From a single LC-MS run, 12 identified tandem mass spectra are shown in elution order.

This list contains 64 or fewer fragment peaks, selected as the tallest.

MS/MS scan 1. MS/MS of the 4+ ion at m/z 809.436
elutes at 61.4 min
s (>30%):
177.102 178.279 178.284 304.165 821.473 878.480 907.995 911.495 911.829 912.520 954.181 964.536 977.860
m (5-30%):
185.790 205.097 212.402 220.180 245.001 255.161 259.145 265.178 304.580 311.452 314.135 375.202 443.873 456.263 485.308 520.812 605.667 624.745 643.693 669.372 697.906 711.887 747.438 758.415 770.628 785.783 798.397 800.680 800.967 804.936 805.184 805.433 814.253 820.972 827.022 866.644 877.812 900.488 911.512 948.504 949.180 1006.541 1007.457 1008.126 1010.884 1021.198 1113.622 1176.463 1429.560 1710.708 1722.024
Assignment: GFVAQTYDKPTVLC[+71.0371]FVNQLKPESLPLQK
Reliability: good
Peak annotations:
a2	177.102
b2	205.097
b3	304.165
internal-PES	314.135
b4	375.202
y8++	456.263
y4	485.308
y15+++	605.667
y12++	697.906
y13++	747.438
y26++++	758.415
precursor-H2O++++	804.936
precursor-NH3++++	805.184
precursor-NH3++++ isotope	805.433
y14++	820.972
y22+++	877.812
y15++	907.995
y23+++	911.495
y8	911.512
y23+++ isotope	911.829
y8 isotope	912.520
y24+++	954.181
y16++	964.536
y25+++	977.860
y26+++	1010.884

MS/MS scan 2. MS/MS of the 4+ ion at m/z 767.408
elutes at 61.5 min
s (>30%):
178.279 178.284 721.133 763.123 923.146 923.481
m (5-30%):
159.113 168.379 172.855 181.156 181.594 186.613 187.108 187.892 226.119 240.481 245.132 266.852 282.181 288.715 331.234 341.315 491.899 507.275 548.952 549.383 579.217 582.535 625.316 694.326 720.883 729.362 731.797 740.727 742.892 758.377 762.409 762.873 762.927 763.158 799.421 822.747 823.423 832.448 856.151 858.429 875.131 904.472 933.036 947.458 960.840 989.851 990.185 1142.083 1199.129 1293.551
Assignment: VSIGSQVLC[+71.0371]ITHLPQVAAM[+15.9949]ADTHLYIAK
Reliability: good
Peak annotations:
a2	159.113
b2	187.108
b3-H2O	282.181
y3	331.234
y9-H2O++	507.275
y15+++	548.952
y11++	625.316
y26++++	720.883
y26++++ isotope	721.133
precursor-NH3++++	763.158
y21+++	799.421
y22+++	832.448
y23+++	875.131
y25+++	923.146
y25+++ isotope	923.481
y26+++	960.840
y27+++	989.851
y27+++ isotope	990.185
y20++	1142.083

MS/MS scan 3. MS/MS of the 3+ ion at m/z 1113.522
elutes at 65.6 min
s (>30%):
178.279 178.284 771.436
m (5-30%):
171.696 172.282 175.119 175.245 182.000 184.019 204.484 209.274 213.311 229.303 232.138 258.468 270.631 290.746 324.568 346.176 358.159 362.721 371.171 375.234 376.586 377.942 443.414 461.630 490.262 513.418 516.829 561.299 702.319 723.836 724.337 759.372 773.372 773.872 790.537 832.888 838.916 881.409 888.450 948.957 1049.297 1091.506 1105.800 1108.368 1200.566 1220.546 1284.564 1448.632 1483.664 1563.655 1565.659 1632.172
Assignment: TGANEHGTITAFYTVLVDGDDM(+15.99)NEPIADTVR
Reliability: good
Peak annotations:
y1	175.119
y3	375.234
y4	490.262
y5	561.299
b14-H2O++	723.836
b14-H2O++ isotope	724.337
y7	771.436
b15-H2O++	773.372
b15-H2O++ isotope	773.872
b16++	838.916
b9	881.409
b17++	888.450
b12	1200.566
b24++	1284.564
y13	1448.632
y14	1563.655

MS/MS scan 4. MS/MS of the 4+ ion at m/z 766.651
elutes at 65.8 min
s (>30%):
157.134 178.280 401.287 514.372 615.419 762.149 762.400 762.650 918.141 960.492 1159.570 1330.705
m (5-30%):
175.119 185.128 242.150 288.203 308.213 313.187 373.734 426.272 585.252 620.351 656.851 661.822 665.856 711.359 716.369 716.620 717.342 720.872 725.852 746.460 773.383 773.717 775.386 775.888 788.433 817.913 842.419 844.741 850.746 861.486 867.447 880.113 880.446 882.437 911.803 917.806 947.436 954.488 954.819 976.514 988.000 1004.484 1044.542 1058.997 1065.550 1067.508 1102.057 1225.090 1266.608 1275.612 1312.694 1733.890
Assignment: ALQILEEHGLTYEHVPSGIDDMTIILR
Reliability: firm
Peak annotations:
a2	157.134
y1	175.119
b2	185.128
internal-LQ	242.150
y2	288.203
y5++	308.213
b3	313.187
y6++	373.734
y3	401.287
b4	426.272
y4	514.372
internal-PSGIDD	585.252
y5	615.419
y12-H2O++	656.851
y12++	665.856
y6	746.460
precursor-H2O++++	762.149
precursor-NH3++++	762.400
precursor-NH3++++ isotope	762.650
b21+++	773.383
b21+++ isotope	773.717
b14++	817.913
y22+++	842.419
b23+++	850.746
y7	861.486
b15++	867.447
y23+++	880.113
y23+++ isotope	880.446
y24+++	917.806
y24+++ isotope	918.141
y25+++	960.492
y8	976.514
b18++	988.000
b19++	1044.542
y19++	1065.550
b20++	1102.057
b21++	1159.570
b22++	1225.090
b23-H2O++	1266.608
b23++	1275.612
y12-H2O	1312.694
y12	1330.705
b15	1733.890

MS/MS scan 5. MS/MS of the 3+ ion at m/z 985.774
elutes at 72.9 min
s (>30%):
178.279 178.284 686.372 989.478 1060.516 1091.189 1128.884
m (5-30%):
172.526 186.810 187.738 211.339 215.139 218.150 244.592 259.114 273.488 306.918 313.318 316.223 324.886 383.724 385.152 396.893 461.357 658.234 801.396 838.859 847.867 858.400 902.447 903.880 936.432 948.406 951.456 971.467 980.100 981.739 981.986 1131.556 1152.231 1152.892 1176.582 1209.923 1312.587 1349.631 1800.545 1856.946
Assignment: EHTVDYIGFSYYMSMAASTDPEELAK
Reliability: good
Peak annotations:
y2	218.150
y6	686.372
y7	801.396
b7	858.400
y8	902.447
b15-H2O++	903.880
b16++	948.406
y9-H2O	971.467
precursor-NH3+++	980.100
y9	989.478
y10	1060.516
y11	1131.556
b11	1312.587
y13	1349.631

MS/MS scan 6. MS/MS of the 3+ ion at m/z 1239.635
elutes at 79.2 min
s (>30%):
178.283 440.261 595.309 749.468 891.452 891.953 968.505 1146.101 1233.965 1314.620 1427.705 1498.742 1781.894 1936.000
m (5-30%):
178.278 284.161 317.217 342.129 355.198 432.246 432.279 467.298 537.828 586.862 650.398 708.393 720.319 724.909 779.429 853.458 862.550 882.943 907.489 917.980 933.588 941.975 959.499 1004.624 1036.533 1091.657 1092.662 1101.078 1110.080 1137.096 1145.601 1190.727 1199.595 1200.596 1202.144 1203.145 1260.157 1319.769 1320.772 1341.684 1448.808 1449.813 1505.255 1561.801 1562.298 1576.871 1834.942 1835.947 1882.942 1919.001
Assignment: RSPVPIVLAASVEEQEETPSVAIDYEQAIYDAVK
Reliability: firm
Peak annotations:
internal-SPV	284.161
y3	317.217
internal-PSVA	355.198
y4	432.246
b4	440.261
b9++	467.298
b12-H2O++	586.862
y5	595.309
b6	650.398
y6	708.393
b14++	724.909
b7	749.468
y7	779.429
b16++	853.458
b8	862.550
y16-NH3++	882.943
y16++	891.452
y16++ isotope	891.953
y8	907.489
b17++	917.980
b9	933.588
y17++	941.975
b18-H2O++	959.499
b18++	968.505
b10	1004.624
y9	1036.533
b11	1091.657
b11 isotope	1092.662
b21-H2O++	1101.078
b21++	1110.080
b22-NH3++	1137.096
b22++	1145.601
b22++ isotope	1146.101
b12	1190.727
y10	1199.595
y10 isotope	1200.596
b23++	1202.144
precursor-NH3+++	1233.965
y11	1314.620
b13	1319.769
b13 isotope	1320.772
y12	1427.705
b14	1448.808
b14 isotope	1449.813
y13	1498.742
b28++	1505.255
b29++	1561.801
b29++ isotope	1562.298
b15	1576.871
y16	1781.894
b17	1834.942
b17 isotope	1835.947
y17	1882.942
b18	1936.000

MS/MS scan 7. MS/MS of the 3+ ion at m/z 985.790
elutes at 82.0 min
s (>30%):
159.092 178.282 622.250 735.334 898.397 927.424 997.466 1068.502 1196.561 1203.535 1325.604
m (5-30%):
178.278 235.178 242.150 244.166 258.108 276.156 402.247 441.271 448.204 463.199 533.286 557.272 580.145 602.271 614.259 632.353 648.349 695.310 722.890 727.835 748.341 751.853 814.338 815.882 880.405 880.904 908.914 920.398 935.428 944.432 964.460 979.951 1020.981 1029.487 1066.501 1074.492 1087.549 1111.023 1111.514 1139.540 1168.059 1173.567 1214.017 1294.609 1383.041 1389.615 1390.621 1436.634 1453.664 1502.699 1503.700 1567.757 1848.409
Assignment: M[+15.9949]LEHSAELFEWLQEGAAVYIC[+71.0371]GDEK
Reliability: good
Peak annotations:
imm(W)	159.092
internal-LQ	242.150
internal-QE	258.108
y2	276.156
y4	448.204
internal-FEW	463.199
internal-EWLQ	557.272
b10++	602.271
b5	614.259
y5	622.250
b11++	695.310
y6	735.334
b12++	751.853
b7	814.338
b13++	815.882
b14++	880.405
b14++ isotope	880.904
y7	898.397
b15++	908.914
b8	927.424
b16-H2O++	935.428
b16++	944.432
precursor-CH4SO+++	964.460
b17++	979.951
y8	997.466
b18-NH3++	1020.981
b18++	1029.487
y9	1068.502
b9	1074.492
b19++	1111.023
y10	1139.540
y11	1196.561
b10	1203.535
y12	1325.604
b11	1389.615
b11 isotope	1390.621
y13-NH3	1436.634
y13	1453.664
b12	1502.699
b12 isotope	1503.700

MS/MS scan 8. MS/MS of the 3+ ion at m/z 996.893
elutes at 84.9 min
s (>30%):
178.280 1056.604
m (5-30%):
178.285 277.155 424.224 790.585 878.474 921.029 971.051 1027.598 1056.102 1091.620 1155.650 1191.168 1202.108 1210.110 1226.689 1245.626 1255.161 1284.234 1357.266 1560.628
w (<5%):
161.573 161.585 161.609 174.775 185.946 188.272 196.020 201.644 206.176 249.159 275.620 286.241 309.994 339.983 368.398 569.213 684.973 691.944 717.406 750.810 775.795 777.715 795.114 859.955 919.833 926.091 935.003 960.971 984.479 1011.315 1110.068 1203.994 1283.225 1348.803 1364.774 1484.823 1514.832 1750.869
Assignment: YLFIAAQAGITTLFQRPLGPILATEAGR
Reliability: good
Peak annotations:
a2	249.159
b2	277.155
b3	424.224
b8	878.474
y18++	971.051
y19++	1027.598
y20++	1056.102
y20++ isotope	1056.604
y21++	1091.620
y22++	1155.650
y23++	1191.168
y24++	1226.689
y25++	1283.225

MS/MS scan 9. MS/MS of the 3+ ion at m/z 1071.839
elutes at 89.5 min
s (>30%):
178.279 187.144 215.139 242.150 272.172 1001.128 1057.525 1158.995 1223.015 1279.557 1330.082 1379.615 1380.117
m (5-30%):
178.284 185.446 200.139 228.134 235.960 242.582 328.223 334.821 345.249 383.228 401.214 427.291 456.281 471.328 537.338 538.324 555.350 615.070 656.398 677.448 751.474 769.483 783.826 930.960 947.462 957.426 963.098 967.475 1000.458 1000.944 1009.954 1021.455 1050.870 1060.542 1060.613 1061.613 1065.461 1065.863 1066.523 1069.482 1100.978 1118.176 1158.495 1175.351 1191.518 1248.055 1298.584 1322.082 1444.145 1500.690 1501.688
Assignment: TLLQVTLEDAMDADETFEMLM(+15.99)GDKVEPR
Reliability: good
Peak annotations:
a2	187.144
internal-QV-CO	200.139
b2	215.139
internal-QV	228.134
internal-LQ	242.150
y2	272.172
b3	328.223
y3	401.214
b4	456.281
b5-H2O	537.338
b5-NH3	538.324
b5	555.350
b6	656.398
b7-H2O	751.474
b7	769.483
y8	947.462
y26+++	1000.458
y9	1060.542
y18++	1065.461
y19++	1100.978
y20++	1158.495
y21++	1223.015
y22++	1279.557
y23++	1330.082
y24++	1379.615
y24++ isotope	1380.117

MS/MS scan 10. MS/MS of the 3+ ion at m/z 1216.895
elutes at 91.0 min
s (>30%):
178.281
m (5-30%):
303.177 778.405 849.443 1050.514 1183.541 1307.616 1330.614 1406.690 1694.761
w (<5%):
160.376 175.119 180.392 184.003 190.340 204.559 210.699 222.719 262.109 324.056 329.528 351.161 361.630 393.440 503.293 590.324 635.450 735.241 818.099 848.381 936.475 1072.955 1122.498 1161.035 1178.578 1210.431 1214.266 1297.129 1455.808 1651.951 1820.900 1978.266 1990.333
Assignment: [-17.0265]-QGSALKEEDELFYEAC[+71.0371]EFVVEQNSASTSSLQR
Reliability: good
Peak annotations:
y1	175.119
y2	303.177
y4	503.293
y5	590.324
y7	778.405
y8	849.443
y9	936.475
y10	1050.514
y11	1178.578
b11	1183.541
y12	1307.616
b12	1330.614
y13	1406.690

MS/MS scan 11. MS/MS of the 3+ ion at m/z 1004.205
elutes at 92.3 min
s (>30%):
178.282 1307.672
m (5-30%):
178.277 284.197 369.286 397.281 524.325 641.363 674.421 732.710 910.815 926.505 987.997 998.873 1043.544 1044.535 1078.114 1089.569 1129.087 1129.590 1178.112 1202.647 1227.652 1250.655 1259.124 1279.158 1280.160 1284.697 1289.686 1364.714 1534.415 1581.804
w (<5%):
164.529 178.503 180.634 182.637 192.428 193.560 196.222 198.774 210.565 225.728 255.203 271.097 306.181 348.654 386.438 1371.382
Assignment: IGIIGGGSVGLLC[+71.0371]AYYLSLYHDVTVVTR
Reliability: good
Peak annotations:
b3	284.197
a4	369.286
b4	397.281
y6	674.421
y8	926.505
y9	1089.569
y19++	1129.087
y19++ isotope	1129.590
y10	1202.647
y22++	1250.655
y23++	1279.158
y11	1289.686
y24++	1307.672

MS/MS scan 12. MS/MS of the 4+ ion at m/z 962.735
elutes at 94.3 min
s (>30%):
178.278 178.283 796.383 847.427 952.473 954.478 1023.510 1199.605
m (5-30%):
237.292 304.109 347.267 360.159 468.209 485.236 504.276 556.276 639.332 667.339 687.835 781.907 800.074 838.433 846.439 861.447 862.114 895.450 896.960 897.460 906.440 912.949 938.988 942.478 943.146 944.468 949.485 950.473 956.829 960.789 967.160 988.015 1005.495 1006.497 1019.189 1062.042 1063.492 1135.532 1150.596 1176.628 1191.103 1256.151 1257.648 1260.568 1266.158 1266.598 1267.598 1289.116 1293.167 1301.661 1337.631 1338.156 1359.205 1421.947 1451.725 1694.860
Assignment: AIDNAFALDMALGGSTNTVLHTLALANEAGVEYSLER
Reliability: good
Peak annotations:
internal-LDM	360.159
b5-NH3	468.209
b5	485.236
y4	504.276
y5	667.339
y6	796.383
y7	895.450
y8	952.473
y9-H2O	1005.495
y9	1023.510
y10-NH3	1135.532
y21++	1150.596
b24-NH3++	1191.103
b24++	1199.605
b25++	1256.151
y11	1266.598
y11 isotope	1267.598
y25++	1301.661
y12	1337.631

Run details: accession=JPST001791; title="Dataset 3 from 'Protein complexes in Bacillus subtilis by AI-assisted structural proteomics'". This sample is of Bacillus subtilis subsp. subtilis str. 168 origin. Recorded for this sample: strain: 168; material: cells, soluble proteome; treatment: in-cell crosslinking with DSSO; extract: crosslinked peptides enriched by cation exchange and size exclusion chromatography. For digestion, trypsin was used. Mass spectrometer used: Orbitrap Fusion Lumos.